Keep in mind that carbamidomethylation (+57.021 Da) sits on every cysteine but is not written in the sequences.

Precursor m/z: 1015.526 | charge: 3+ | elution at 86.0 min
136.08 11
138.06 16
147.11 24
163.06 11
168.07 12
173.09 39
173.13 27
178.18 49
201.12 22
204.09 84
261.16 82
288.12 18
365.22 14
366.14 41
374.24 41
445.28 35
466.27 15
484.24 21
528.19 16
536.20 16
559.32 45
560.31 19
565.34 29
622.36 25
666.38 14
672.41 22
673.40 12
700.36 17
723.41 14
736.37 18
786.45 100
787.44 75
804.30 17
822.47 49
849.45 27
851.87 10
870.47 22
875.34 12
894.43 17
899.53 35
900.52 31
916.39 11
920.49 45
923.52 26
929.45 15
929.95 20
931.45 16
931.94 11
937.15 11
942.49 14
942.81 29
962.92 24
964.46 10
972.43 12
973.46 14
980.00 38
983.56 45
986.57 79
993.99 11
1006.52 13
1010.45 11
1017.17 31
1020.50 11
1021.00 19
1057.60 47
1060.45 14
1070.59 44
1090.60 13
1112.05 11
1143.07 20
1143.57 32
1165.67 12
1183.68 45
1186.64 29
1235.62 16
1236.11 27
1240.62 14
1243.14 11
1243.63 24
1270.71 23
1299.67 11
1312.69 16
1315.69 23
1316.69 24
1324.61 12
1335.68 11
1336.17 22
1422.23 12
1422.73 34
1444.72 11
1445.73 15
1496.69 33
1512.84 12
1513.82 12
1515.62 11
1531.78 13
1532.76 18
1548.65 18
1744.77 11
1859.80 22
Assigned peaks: y1+ 147.11, y2+ 261.16, y3+ 374.24, y4+ 445.28, y5+ 559.32, y6+ 672.41, y7+ 786.45, y8+ 899.53, y9+ 986.57, y10+ 1057.60, y11+ 1186.64, y12+ 1315.69, y13+ 1444.72, y18++ 931.45, y21++ 1112.05, y24++ 1240.62, b2+ 201.12, b5+ 466.27, b6+ 565.34, b7+ 666.38, b8+ 723.41, b9+ 822.47, b10+ 923.52, b11+ 1070.59, b12+ 1183.68, b13+ 1270.71, b12-H2O+ 1165.67, a2+ 173.13, internal EAS 288.12, internal VPPA 365.22, y12+ M+1 1316.69, y13+ M+1 1445.73
Sequence: TVPPAVTGVTFLSGGQ[+0.9840]SEEEASINLNAINK
Match probability: 0.50
Competing matches: TVPPAVTGVTFLSGGQSEEEASINLNAINK picked at isotope +1 0.40
Deamidation and a 13C precursor both add about 1 Da.

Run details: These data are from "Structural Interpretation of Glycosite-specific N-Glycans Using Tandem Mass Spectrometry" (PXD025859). The study develops StrucGP, an algorithm for interpreting site-specific N-glycan structures on intact glycopeptides from tandem mass spectra. Intact glycopeptides from mouse brain, Drosophila cells and a mixture of four standard glycoproteins were analysed, using different combinations of desalting and enrichment columns and exoglycosidase digestions (sialidase, fucosidase, hexosaminidase, galactosidase) to validate the structure assignments. The sample: organism: Mus musculus; material: brain; treatment: hexosaminidase. Digestion was done with trypsin. Data were collected with HCD fragmentation on Orbitrap Fusion Lumos.